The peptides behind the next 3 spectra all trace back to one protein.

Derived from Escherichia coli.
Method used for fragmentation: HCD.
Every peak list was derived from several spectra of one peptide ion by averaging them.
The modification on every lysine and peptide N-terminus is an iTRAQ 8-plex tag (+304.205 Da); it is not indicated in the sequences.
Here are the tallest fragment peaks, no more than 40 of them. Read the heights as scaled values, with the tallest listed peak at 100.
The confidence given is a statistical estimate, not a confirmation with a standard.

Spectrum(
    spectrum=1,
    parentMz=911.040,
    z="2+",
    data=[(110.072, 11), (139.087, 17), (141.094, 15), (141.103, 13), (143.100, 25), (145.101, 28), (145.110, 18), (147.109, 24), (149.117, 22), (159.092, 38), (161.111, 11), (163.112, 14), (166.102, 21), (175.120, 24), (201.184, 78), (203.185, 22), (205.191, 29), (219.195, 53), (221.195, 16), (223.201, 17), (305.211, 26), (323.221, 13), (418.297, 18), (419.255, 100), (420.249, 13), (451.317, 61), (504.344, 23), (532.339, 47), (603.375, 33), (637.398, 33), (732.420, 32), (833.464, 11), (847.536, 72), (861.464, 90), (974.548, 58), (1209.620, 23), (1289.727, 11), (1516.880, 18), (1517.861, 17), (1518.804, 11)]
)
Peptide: NIAEEIPIWK
Reliability: 0.99
Peak identities:
ion	m/z
b1	419.255
b5	861.464
y4	847.536
y1	451.317
b6	974.548
b2	532.339
imm W	159.092
b3	603.375
y2	637.398
b4	732.420
whole tag	305.211
a2	504.344
a5	833.464
y8	1289.727

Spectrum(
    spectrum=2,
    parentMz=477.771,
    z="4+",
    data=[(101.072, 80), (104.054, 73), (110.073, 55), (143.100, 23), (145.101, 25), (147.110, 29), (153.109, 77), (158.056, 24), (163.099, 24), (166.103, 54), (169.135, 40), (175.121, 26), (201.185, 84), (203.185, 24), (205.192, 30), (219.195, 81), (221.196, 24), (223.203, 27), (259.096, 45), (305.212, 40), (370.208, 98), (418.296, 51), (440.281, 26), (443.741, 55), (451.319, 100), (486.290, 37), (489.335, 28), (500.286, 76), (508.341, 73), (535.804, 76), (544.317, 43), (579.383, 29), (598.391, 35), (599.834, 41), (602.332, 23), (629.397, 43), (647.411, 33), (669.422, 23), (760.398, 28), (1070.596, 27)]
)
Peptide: RYDFLAQMAGK
Reliability: 0.99
Peak identities:
ion	m/z
y1	451.319
b3++	370.208
imm Q	101.072
b5++	500.286
b6++	535.804
y2	508.341
imm M	104.054
b4++	443.741
b7++	599.834
whole tag	305.212
y3	579.383
b6	1070.596

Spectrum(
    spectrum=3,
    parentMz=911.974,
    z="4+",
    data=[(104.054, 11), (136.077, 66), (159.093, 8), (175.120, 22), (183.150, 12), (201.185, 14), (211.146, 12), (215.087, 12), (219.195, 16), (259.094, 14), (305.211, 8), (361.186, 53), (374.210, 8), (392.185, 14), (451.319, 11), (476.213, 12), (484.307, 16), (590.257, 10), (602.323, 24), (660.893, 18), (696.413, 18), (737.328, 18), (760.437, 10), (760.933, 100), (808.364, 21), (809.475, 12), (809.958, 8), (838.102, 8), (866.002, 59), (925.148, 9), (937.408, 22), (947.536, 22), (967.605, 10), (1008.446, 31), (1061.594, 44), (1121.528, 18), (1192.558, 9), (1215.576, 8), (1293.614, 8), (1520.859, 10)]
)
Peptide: TKEPGAQAEPLYLDVMTALAEAFNN[Deamidated]GER
Reliability: 0.99
Peak identities:
ion	m/z
b9++	760.933
imm Y	136.077
b11++	866.002
y3	361.186
b14++	1061.594
y9	1008.446
internal PLYLD	602.323
y8	937.408
b12++	947.536
y1	175.120
y7	808.364
b7++	660.893
y6	737.328
b8++	696.413
y10	1121.528
b3++	484.307
internal YLD	392.185
internal PL	211.146
internal PL-CO	183.150
y4	476.213
imm M	104.054
y5	590.257
b9	1520.859
b3	967.605
y11	1192.558
y12	1293.614
whole tag	305.211
internal PLY	374.210

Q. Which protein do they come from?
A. Probable pyruvate-flavodoxin oxidoreductase (ydbK, P52647).

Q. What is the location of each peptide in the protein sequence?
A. TKEPGAQAEPLYLDVMTALAEAFNNGER (326-353), NIAEEIPIWK (676-685), RYDFLAQMAGK (1157-1167).

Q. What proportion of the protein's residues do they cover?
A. 4% coverage, from 49 of 1174 residues.